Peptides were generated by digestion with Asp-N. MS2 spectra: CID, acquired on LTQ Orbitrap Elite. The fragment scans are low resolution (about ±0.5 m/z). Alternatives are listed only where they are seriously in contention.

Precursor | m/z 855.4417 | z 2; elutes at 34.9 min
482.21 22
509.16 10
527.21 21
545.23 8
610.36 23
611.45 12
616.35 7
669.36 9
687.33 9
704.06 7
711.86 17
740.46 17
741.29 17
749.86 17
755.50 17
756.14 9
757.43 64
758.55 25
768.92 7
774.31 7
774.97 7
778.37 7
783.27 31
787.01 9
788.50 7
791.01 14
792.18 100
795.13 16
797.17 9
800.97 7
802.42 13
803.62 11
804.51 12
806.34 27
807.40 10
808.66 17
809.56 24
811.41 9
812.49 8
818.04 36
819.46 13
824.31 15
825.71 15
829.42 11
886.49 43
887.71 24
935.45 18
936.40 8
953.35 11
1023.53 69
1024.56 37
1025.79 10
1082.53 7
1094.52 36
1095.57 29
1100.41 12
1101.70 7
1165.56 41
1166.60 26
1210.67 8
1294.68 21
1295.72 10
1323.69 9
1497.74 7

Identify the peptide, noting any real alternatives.
1. EASKEAAHEFKLRHG - firm, 99%

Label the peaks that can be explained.
482.21 -> y4+, 610.36 -> y5+, 757.43 -> y6+, 886.49 -> y7+, 1023.53 -> y8+, 1094.52 -> y9+, 1165.56 -> y10+, 1294.68 -> y11+, 711.86 -> y12++, 755.50 -> y13++, 791.01 -> y14++, 545.23 -> b5+, 616.35 -> b6+, 687.33 -> b7+, 824.31 -> b8+, 953.35 -> b9+, 1100.41 -> b10+, 1497.74 -> b13+, 818.04 -> b14++, 527.21 -> b5-H2O+, 669.36 -> b7-H2O+, 806.34 -> b8-H2O+, 935.45 -> b9-H2O+, 1082.53 -> b10-H2O+, 1210.67 -> b11-H2O+, 1323.69 -> b12-H2O+, 740.46 -> y6-NH3+ or b13-H2O++, 611.45 -> y5+ 13C, 758.55 -> y6+ 13C, 807.40 -> b8-H2O+ 13C, 1024.56 -> y8+ 13C, 1095.57 -> y9+ 13C, 1166.60 -> y10+ 13C, 1295.72 -> y11+ 13C

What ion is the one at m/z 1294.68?
The identity of the m/z 1294.68 peak is y11+: the last 11 residues (EAAHEFKLRHG), charge 1+.

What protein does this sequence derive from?
Fatty acid synthase subunit alpha (fas2, Q10289), residues 1092 to 1106.

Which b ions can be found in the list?
b5, b6, b7, b8, b9, b10, b13 and b14.